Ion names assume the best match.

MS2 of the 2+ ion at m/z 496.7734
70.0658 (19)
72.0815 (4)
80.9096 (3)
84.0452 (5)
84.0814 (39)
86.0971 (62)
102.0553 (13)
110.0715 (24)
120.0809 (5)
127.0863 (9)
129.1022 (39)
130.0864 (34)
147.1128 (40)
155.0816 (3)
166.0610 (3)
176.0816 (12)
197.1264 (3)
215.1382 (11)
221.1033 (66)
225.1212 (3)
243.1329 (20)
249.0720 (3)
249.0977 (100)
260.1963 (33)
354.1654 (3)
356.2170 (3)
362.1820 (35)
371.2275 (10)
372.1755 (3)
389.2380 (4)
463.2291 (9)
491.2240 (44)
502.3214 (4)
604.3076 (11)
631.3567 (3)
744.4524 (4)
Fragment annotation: 249.0977 (b2), 221.1033 (a2), 86.0971 (imm. L/I), 491.2240 (b4), 147.1128 (y1), 84.0814 (imm. K-NH3), 129.1022 (y1-H2O), 362.1820 (b3), 130.0864 (y1-NH3), 260.1963 (y2), 110.0715 (imm. H), 243.1329 (internal LE), 102.0553 (imm. E), 604.3076 (b5), 215.1382 (internal LE-CO), 371.2275 (y3-H2O), 463.2291 (a4), 84.0452 (a1), 389.2380 (y3), 502.3214 (y4), 744.4524 (y6), 372.1755 (internal EIE), 356.2170 (internal LEI), 354.1654 (internal EIE-H2O), 225.1212 (internal LE-H2O)
Peptide: [Gln->pyro-Glu]-QHLEIELK [0.99]
Mods: cyclisation to pyroglutamate on the N-terminus | Chemical formula: C45H73N11O14 | Share of listed intensity explained: 90% | Cleavages seen: 6 of 7 | Protein: Desmoplakin (DSP, P15924) | Precursor neutral mass: 991.532 Da

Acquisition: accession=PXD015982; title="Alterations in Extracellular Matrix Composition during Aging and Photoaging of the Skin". The sample under study is from Homo sapiens. Conditions of this sample: material: skin, forearm (sun-exposed). Cleavage enzyme: trypsin. The measurements were made on LTQ Orbitrap Velos.